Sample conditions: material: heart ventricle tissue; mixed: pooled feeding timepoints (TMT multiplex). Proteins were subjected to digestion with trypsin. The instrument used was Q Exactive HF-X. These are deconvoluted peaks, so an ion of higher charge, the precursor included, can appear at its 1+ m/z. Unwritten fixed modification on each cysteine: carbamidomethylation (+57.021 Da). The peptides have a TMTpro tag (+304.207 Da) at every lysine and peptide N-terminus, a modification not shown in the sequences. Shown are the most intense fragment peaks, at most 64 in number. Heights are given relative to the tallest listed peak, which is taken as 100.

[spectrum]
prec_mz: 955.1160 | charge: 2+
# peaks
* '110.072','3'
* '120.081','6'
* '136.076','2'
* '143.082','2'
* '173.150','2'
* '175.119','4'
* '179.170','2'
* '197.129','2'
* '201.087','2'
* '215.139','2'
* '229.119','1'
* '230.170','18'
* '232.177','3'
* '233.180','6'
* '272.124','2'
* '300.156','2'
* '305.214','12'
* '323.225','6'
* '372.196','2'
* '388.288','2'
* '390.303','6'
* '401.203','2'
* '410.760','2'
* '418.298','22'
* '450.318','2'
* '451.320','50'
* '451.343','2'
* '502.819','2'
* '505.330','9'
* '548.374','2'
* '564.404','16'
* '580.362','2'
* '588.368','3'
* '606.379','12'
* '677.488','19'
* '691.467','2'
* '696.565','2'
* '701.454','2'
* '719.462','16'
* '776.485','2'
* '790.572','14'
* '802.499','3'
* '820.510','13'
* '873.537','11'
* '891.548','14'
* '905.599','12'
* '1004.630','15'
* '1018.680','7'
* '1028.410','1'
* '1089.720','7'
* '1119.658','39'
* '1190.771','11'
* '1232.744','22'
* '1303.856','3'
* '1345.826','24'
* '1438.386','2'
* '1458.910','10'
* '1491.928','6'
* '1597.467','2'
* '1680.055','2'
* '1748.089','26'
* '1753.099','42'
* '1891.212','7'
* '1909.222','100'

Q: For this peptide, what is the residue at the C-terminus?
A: Lysine, written K.

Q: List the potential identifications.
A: LSTLTALDILIK
ID confidence: secure, 99%
Also possible: nothing close

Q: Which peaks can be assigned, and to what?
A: {"int TL-H2O": 197.129, "int TL": 215.139, "int LD": 229.119, "int ALD": 300.156, "cleaved tag": 305.214, "a1": 390.303, "int TALD": 401.203, "b1": 418.298, "y1": 451.320, "b2": 505.330, "y2": 564.404, "b3-H2O": 588.368, "b3": 606.379, "y3": 677.488, "a4": 691.467, "b4-H2O": 701.454, "b4": 719.462, "y4": 790.572, "b5-H2O": 802.499, "b5": 820.510, "b6-H2O": 873.537, "b6": 891.548, "y5": 905.599, "b7": 1004.630, "y6": 1018.680, "y7": 1089.720, "b8": 1119.658, "y8": 1190.771, "b9": 1232.744, "y9": 1303.856, "b10": 1345.826, "b11": 1458.910, "y11": 1491.928, "precursor": 1909.222}

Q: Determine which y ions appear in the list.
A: y1, y2, y3, y4, y5, y6, y7, y8, y9 and y11.

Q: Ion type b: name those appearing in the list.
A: b1, b2, b3, b4, b5, b6, b7, b8, b9, b10 and b11.

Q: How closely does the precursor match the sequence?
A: Error in ppm: +0.9 (calculated m/z 955.1151).

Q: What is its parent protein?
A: Cullin-associated NEDD8-dissociated protein 1-like (LOC103051252, A0A9F5MQ10), residues 669 to 680.